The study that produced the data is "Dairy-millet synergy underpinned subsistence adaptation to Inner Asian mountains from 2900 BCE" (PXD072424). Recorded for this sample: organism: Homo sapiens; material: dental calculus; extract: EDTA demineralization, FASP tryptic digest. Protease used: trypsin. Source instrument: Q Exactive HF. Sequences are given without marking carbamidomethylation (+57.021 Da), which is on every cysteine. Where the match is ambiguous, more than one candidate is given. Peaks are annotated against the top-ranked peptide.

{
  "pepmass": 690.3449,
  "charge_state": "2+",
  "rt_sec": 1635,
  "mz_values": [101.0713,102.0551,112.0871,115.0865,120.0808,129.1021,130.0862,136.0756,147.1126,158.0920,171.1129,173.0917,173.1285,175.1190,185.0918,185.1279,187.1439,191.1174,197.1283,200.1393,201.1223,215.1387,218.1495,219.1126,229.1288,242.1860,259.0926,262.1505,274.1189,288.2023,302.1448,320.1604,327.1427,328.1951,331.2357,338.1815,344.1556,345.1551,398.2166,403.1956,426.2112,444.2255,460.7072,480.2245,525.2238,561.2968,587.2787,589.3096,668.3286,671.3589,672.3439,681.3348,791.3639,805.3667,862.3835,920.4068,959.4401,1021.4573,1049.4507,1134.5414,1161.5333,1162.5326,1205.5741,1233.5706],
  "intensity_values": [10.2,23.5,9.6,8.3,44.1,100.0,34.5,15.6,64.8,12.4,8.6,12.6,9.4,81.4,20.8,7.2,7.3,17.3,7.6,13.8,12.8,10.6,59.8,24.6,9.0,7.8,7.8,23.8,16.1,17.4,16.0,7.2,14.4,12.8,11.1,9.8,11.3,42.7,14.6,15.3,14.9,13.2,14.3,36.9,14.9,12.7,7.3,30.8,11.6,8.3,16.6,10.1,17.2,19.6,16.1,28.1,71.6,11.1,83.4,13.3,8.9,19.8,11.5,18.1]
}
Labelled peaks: 147.1126 y1 | 218.1495 y2 | 331.2357 y3 | 173.0917 b2 | 587.2787 b5 | 791.3639 b7 | 920.4068 b8 | 460.7072 b8^2 | 1049.4507 b9 | 525.2238 b9^2 | 1162.5326 b10 | 1233.5706 b11 | 129.1021 y1-H2O | 130.0862 y1-NH3 | 200.1393 y2-H2O | 201.1223 y2-NH3 | 1021.4573 a9 | 1134.5414 a10 | 1205.5741 a11 | 681.3348 precursor-H2O^2 | 102.0551 immonium E | 112.0871 immonium R-NH3 | 120.0808 immonium F
Leading candidate: TAREEGFEEIAK (99%)
Formula: C59H94N16O22
Theoretical neutral mass: 1378.6729 Da
Matched intensity: 47%
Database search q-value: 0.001
Residues the ladder does not order: T1-A2, R3-E5, G6-F7